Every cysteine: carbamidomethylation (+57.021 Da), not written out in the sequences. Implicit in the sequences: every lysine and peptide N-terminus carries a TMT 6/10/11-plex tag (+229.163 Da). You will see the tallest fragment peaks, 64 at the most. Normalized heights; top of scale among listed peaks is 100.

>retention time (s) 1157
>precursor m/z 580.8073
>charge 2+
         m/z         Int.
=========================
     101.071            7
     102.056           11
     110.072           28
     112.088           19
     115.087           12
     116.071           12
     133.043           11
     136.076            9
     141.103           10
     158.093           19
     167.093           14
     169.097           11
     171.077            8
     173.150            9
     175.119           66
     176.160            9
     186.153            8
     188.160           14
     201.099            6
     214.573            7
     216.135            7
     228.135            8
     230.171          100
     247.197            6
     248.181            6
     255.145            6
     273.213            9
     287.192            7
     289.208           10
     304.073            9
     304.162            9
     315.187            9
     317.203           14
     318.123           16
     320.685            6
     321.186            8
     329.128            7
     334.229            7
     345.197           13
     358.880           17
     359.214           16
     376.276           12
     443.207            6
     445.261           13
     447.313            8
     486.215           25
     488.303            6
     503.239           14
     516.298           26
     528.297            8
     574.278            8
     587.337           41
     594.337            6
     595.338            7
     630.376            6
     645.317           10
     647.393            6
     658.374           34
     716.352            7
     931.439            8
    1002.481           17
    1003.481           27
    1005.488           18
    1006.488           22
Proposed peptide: SQAAAPACR
Reliability: 99%
Molecular formula: C44[13C]4H82N15[15N]O15S | Error: +2.6 ppm | Bonds covered: 6 of 8 | Protein: Lactosylceramide alpha-2,3-sialyltransferase (St3gal5, O88829) | Species: Mus musculus | Order not fixed by the main ion series: P6-C8
Fragment ions: intact tag 230.171, y1 175.119, b4 587.337, b5 658.374, b3 516.298, y4-NH3 486.215, y1-NH3 158.093, Imm-R-NH3 112.088, y2-NH3 318.123, b1 317.203, y4 503.239, b2 445.261, Imm-C(cam) 133.043, a1 289.208, y6 645.317, y5 574.278, internal-PAC 329.128, y7 716.352, Imm-Q 101.071, a5 630.376, a3 488.303

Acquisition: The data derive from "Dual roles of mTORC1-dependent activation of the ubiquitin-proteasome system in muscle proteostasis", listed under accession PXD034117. Source species: Mus musculus. Recorded for this sample: material: skeletal muscle. The enzyme used for digestion was trypsin. What were the spectra measured on? Q Exactive HF.